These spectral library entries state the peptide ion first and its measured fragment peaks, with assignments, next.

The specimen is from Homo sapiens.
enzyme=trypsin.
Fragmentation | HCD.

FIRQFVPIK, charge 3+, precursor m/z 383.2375
102.581(4%)
104.053(6%)
110.071(14%)
120.081(100%) = imm(F)
129.102(37%) = y1-H2O
130.086(32%) = y1-NH3
131.361(4%)
133.595(5%)
133.924(4%)
135.752(4%)
136.075(13%)
136.720(4%)
147.113(63%) = y1
163.459(5%)
179.128(13%) = y3++
181.085(5%)
183.149(33%) = int PI-CO
186.122(5%)
211.144(18%) = int PI
216.075(5%)
220.532(5%)
228.133(5%)
233.164(12%) = a2
247.106(5%)
260.196(9%) = y2
261.160(4%) = b2
268.649(4%)
273.160(7%) = b4++
328.210(5%)
332.699(41%)
355.280(13%)
357.249(42%) = y3
360.223(7%)
365.050(9%)
402.860(5%)
404.239(7%)
444.276(8%) = y7++
471.724(11%)
473.302(6%)
487.767(7%)
517.327(5%) = a4
531.301(9%) = int RQFV
545.315(17%) = b4
581.849(8%)
639.363(6%)
644.384(12%)
664.392(19%) = a5
692.390(35%) = b5
741.436(5%)
791.456(7%) = b6
Est. probability: 99%

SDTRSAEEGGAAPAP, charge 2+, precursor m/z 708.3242
105.447(2%)
110.072(2%)
112.051(3%)
115.087(3%)
116.071(58%) = y1
116.079(3%)
125.833(6%)
125.944(2%)
129.102(6%)
136.062(6%)
141.102(18%)
141.110(2%)
144.510(2%)
147.113(2%)
169.097(74%) = y2-H2O
169.112(3%)
187.108(12%) = y2
197.020(2%)
210.025(6%)
234.144(2%)
240.134(10%) = int AAP
258.143(2%)
269.128(2%)
284.160(64%) = y3
284.192(3%)
332.149(2%)
355.200(7%) = y4
434.247(2%)
458.200(2%) = b9-H2O++
480.217(2%)
486.707(3%) = b10-H2O++
495.711(8%) = b10++
507.234(3%)
517.230(4%)
522.221(5%) = b11-H2O++
531.226(14%) = b11++
557.739(5%) = b12-H2O++
566.748(5%) = b12++
579.758(3%)
615.275(4%) = b13++
643.852(2%)
734.331(2%)
747.330(5%) = b7
831.425(4%)
876.366(8%) = b8
902.426(10%)
930.423(15%)
933.396(3%) = b9
946.669(2%)
990.404(9%) = b10
1033.453(7%) = a11
1061.448(26%) = b11
1087.479(3%)
1098.511(3%)
1104.489(31%) = a12
1114.469(3%) = b12-H2O
1115.479(3%) = b12-H2O isotope
1132.486(100%) = b12
1272.583(11%) = a14
1273.570(4%)
1300.576(20%) = b14
Est. probability: 99%

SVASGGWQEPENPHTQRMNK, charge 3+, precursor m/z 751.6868
114.091(5%)
129.102(5%) = y1-H2O
147.112(5%) = y1
159.077(7%) = int AS
159.092(16%) = imm(W)
159.113(100%) = a2
187.107(62%) = b2
210.025(10%)
230.077(4%)
241.081(5%)
244.108(3%) = int GW
258.109(4%) = int QE
258.145(19%) = b3
313.151(4%)
315.145(4%) = int WQ
341.144(5%) = int PEN
360.167(5%)
374.251(12%)
388.164(3%) = int SGGW
431.206(4%)
441.208(5%) = b6-H2O
459.196(5%)
473.319(13%)
506.260(5%) = y8++
548.297(3%) = y4
563.279(5%) = y9++
565.330(4%)
572.389(7%)
587.260(4%)
622.353(7%)
667.327(3%) = y11-H2O++
667.815(6%) = y11-NH3++
676.330(49%) = y11++
679.864(3%)
680.367(5%)
685.474(4%)
686.472(5%)
716.304(4%)
731.845(17%) = y12-H2O++
734.376(3%)
740.850(17%) = y12++
742.883(12%)
777.405(8%) = y6
787.365(5%)
795.874(9%) = y13-H2O++
796.367(25%) = y13-NH3++
804.879(15%) = y13++
814.532(4%)
897.920(12%) = y14++
926.427(10%) = y15++
928.574(5%)
946.927(4%)
954.939(19%) = y16++
989.948(6%) = y17-NH3++
998.458(23%) = y17++
1011.515(21%) = y8
1024.964(7%) = y18-H2O++
1025.455(10%) = y18-NH3++
1033.977(36%) = y18++
1042.610(5%)
1125.550(4%) = y9
1129.643(4%)
1351.653(24%) = y11
1480.701(4%) = y12
Est. probability: 99%

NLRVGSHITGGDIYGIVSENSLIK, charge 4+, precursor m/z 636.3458
110.072(2%) = imm(H)
119.049(2%)
129.102(4%) = y1-H2O
130.086(4%) = y1-NH3
136.076(40%) = imm(Y)
143.118(5%) = int GI-CO
147.113(8%) = y1
159.113(2%) = int VS-CO
171.112(2%) = int GI
185.164(3%)
187.108(3%) = int VS
217.082(2%) = int SE
221.092(2%) = int YG
260.196(5%) = y2
313.114(2%) = int SEN-H2O
315.166(3%) = int NSL
331.124(6%) = int SEN
368.714(2%)
373.280(2%) = y3
382.711(7%) = b7++
384.235(2%) = b3
400.145(3%)
407.195(2%)
418.157(3%) = int SENS
426.197(2%)
439.253(4%) = b8++
444.208(3%) = int ENSL
445.255(2%) = y8++
460.313(3%) = y4
489.777(7%) = b9++
503.245(2%)
513.229(5%)
518.289(2%) = b10++
531.241(3%)
546.799(4%) = b11++
574.356(7%) = y5
595.307(4%) = b12-H2O++
595.804(4%) = b12-NH3++
604.312(100%) = b12++
646.857(17%)
651.850(2%) = b13-H2O++
660.854(41%) = b13++
703.398(11%) = y6
714.353(2%)
719.382(2%)
728.387(4%)
733.377(2%) = b14-H2O++
742.385(10%) = b14++
756.898(3%)
761.889(2%) = b15-H2O++
762.388(3%) = b15-NH3++
764.415(6%) = b7
770.896(57%) = b15++
790.429(53%) = y7
813.439(3%)
827.437(7%) = b16++
849.506(2%) = a8
871.487(2%) = y8-H2O
877.497(9%) = b8
889.497(32%) = y8
978.545(2%) = b9
1002.586(2%) = y9
1059.604(7%) = y10
1207.613(4%) = b12
Est. probability: 99%